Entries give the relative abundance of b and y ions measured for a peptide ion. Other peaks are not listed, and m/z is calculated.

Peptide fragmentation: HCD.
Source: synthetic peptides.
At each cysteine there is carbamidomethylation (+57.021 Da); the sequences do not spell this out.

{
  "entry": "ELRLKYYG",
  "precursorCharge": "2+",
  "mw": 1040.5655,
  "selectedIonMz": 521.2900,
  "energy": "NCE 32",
  "mzs": [239.103, 243.134, 320.711, 399.235, 402.166, 402.242, 456.769, 483.774, 530.261, 640.414, 643.345, 799.446, 803.477, 912.530],
  "intensities": [889, 30, 10, 180, 60, 500, 200, 310, 30, 999, 30, 80, 769, 30],
  "label": ["y2", "b2", "b5^2", "b3", "y3", "b6^2", "y7^2", "b7^2", "y4", "b5", "y5", "y6", "b6", "y7"]
}

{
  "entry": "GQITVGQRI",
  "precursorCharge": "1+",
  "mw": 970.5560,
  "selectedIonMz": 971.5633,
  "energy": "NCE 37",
  "mzs": [186.087, 299.171, 400.219, 473.283, 572.352, 840.469],
  "intensities": [999, 315, 333, 88, 53, 123],
  "label": ["b2", "b3", "b4", "y4", "y5", "b8"]
}

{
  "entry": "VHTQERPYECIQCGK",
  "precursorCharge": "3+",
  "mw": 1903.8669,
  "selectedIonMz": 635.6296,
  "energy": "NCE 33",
  "mzs": [147.113, 204.134, 237.135, 338.182, 364.165, 492.223, 605.308, 650.791, 655.803, 765.338, 784.353, 834.877, 894.381, 903.406, 1154.497],
  "intensities": [180, 210, 769, 70, 340, 70, 60, 60, 40, 60, 320, 999, 60, 80, 60],
  "label": ["y1", "y2", "b2", "b3", "y3", "y4", "y5", "b10^2", "y10^2", "y6", "y12^2", "y13^2", "y7", "y14^2", "y9"]
}

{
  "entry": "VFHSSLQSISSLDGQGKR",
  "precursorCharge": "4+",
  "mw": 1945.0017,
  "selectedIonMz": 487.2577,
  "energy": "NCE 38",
  "mzs": [175.119, 244.651, 273.161, 303.214, 330.675, 354.196, 360.235, 384.203, 387.217, 430.733, 471.235, 474.249, 488.294, 545.315, 558.267, 574.307, 660.342, 671.351, 773.426, 799.410, 860.458, 886.442, 947.490, 1060.575],
  "intensities": [320, 10, 120, 20, 100, 10, 250, 330, 170, 180, 100, 350, 80, 999, 160, 20, 949, 160, 330, 70, 220, 50, 450, 10],
  "label": ["y1", "y4^2", "y5^2", "y2", "y6^2", "y10^3", "y3", "b3", "y7^2", "y8^2", "b4", "y9^2", "y4", "y5", "b5", "y11^2", "y6", "b6", "y7", "b7", "y8", "b8", "y9", "y10"]
}

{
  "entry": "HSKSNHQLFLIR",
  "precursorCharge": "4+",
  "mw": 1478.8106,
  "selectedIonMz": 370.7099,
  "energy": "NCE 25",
  "mzs": [175.119, 201.147, 225.098, 273.800, 274.681, 288.203, 311.495, 346.167, 360.518, 401.287, 410.196, 466.738, 540.273, 548.355, 554.268, 661.440, 691.327],
  "intensities": [190, 30, 70, 100, 30, 529, 40, 220, 10, 999, 719, 619, 150, 500, 30, 30, 10],
  "label": ["y1", "y3^2", "b2", "b7^3", "y4^2", "y2", "b8^3", "b6^2", "b9^3", "y3", "b7^2", "b8^2", "b9^2", "y4", "b5", "y5", "b6"]
}

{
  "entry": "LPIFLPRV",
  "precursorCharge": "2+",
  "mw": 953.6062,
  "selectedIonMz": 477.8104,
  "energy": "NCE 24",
  "mzs": [211.144, 324.228, 371.240, 372.742, 421.268, 471.297, 484.324, 584.381, 631.393, 744.477, 841.529],
  "intensities": [260, 70, 80, 50, 999, 40, 120, 20, 440, 340, 100],
  "label": ["b2", "b3", "y3", "y6^2", "y7^2", "b4", "y4", "b5", "y5", "y6", "y7"]
}